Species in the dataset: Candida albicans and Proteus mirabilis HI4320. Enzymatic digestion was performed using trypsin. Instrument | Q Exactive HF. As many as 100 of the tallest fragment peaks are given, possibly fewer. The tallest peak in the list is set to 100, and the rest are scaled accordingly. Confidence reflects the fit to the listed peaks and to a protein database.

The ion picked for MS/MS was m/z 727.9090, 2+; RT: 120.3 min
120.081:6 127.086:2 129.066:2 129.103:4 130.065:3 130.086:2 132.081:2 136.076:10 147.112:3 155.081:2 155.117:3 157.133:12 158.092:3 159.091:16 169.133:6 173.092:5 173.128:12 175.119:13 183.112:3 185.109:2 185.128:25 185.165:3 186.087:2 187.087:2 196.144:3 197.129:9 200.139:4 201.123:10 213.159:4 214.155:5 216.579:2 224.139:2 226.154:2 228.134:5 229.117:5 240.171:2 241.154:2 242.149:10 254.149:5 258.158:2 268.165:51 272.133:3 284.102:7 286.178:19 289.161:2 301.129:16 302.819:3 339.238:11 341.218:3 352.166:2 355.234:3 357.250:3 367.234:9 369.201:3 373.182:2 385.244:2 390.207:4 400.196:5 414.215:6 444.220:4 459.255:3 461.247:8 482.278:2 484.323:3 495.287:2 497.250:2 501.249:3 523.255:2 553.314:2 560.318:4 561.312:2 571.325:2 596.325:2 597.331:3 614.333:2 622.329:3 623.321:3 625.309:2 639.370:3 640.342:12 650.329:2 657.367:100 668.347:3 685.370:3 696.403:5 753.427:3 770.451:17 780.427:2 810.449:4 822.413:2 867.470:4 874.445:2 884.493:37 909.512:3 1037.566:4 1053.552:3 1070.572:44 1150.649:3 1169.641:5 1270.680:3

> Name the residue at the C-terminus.
The residue is arginine (R).

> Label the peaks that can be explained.
175.12 y1 +R, 289.16 y2 +N, 390.21 y3 +T, 461.25 y4 +A, 560.32 y5 +V, 657.37 y6 +P, 770.45 y7 +I, 884.49 y8 +N, 1070.57 y9 +W, 1169.64 y10 +V, 1270.68 y11 +T, 185.13 b2 +LA, 286.18 b3 +T, 385.24 b4 +V, 571.33 b5 +W, 685.37 b6 +N, 158.09 y1-NH3, 272.13 y2-NH3, 373.18 y3-NH3, 444.22 y4-NH3, 640.34 y6-NH3, 753.43 y7-NH3, 867.47 y8-NH3, 1053.55 y9-NH3, 268.17 b3-H2O, 367.23 b4-H2O, 553.31 b5-H2O, 157.13 a2, 357.25 a4, 155.08 internal-AT-H2O, 169.13 internal-PV-CO, 173.09 internal-AT, 173.13 internal-TV-CO, 183.11 internal-TV-H2O, 197.13 internal-PV, 200.14 internal-NI-CO, 201.12 internal-TV, 228.13 internal-NI, 301.13 internal-WN, 400.20 internal-VWN, 414.22 internal-WNI, 159.09 W immonium

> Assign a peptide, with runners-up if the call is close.
LATVWNIPVATNR (0.99)

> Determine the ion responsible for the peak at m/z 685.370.
Assignment for m/z 685.370: b6, i.e. the first 6 residues (LATVWN), charge 1+.

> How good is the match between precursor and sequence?
Calculation gives m/z 727.9094, hence an error of -0.5 ppm.

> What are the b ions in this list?
b2, b3, b4, b5 and b6.

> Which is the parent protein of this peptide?
Methylglyoxal synthase (mgsA, B4EVE1, Proteus mirabilis), residues 108 to 120.